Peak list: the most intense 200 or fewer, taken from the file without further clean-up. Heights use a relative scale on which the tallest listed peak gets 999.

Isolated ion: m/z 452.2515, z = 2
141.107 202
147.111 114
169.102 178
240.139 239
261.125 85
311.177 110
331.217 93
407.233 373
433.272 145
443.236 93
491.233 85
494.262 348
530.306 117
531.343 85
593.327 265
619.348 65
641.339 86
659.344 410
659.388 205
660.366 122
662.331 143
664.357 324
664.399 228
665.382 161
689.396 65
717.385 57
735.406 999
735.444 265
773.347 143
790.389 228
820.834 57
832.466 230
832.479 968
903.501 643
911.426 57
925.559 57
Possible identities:
#1 APAAVSPYK | 99%
Chemical formula: C42H66N10O12; Error: +2.5 ppm; Bonds covered: 7 of 8; Measured neutral mass: 902.488 Da; Order not shown by the fragments: P7-Y8
Labelled peaks: 141.107 (a2), 147.111 (y1), 169.102 (b2), 240.139 (b3), 261.125 (internal-PY), 311.177 (b4), 407.233 (y3), 443.236 (precursor-H2O++), 494.262 (y4), 593.327 (y5), 664.357 (y6), 717.385 (y7-H2O), 735.406 (y7), 832.466 (y8), 903.501 (precursor)

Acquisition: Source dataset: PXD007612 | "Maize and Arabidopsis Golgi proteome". Species listed for the study: Arabidopsis thaliana and Zea mays. Enzymatic digestion was performed using trypsin. Mass spectrometer used: TripleTOF 5600.